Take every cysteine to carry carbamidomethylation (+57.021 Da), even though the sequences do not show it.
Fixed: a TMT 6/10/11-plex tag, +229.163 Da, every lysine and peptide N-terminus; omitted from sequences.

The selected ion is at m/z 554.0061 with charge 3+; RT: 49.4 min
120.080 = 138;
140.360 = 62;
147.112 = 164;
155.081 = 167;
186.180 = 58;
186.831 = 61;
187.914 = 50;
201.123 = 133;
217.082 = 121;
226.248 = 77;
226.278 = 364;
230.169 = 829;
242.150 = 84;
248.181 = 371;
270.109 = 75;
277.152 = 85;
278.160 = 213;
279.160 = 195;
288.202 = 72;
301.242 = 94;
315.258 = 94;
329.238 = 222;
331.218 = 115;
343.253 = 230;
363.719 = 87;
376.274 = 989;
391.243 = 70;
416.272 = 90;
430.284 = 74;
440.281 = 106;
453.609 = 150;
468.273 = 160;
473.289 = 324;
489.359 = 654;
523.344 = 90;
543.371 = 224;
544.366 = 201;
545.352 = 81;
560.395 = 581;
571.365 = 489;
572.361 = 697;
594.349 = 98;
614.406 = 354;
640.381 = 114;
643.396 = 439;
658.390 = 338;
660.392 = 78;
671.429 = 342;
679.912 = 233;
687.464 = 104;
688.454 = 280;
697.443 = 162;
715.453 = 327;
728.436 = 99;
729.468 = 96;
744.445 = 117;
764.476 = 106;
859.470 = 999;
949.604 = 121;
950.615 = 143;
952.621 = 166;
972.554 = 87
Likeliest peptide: VSGVATDIQALK (confidence 99%)
Mods: only the fixed ones; Mass error: -0.5 ppm; Cleavages seen: 11 of 11; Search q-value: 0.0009; Protein match: Breakpoint cluster region protein (BCR, P11274); Location: 1091-1102; Stretches of unproven order: none
Fragment annotation:
m/z 376.274: y1
m/z 489.359: y2
m/z 560.395: y3
m/z 688.454: y4
m/z 329.238: b1
m/z 416.272: b2
m/z 473.289: b3
m/z 572.361: b4
m/z 643.396: b5
m/z 744.445: b6
m/z 859.470: b7
m/z 972.554: b8
m/z 543.371: y3-NH3
m/z 671.429: y4-NH3
m/z 301.242: a1
m/z 544.366: a4
m/z 217.082: int(TD)
m/z 242.150: int(IQ)
m/z 230.169: cleaved tag

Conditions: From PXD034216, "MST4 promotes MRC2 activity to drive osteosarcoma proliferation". The sample is from Homo sapiens. The sample: strain: SaOS-2; material: osteosarcoma cells; tmt mix: MST4 overexpression and empty vector control, three replicates each. Protein digestion was performed with trypsin. The spectra come from Orbitrap Fusion, and fragmentation was by HCD.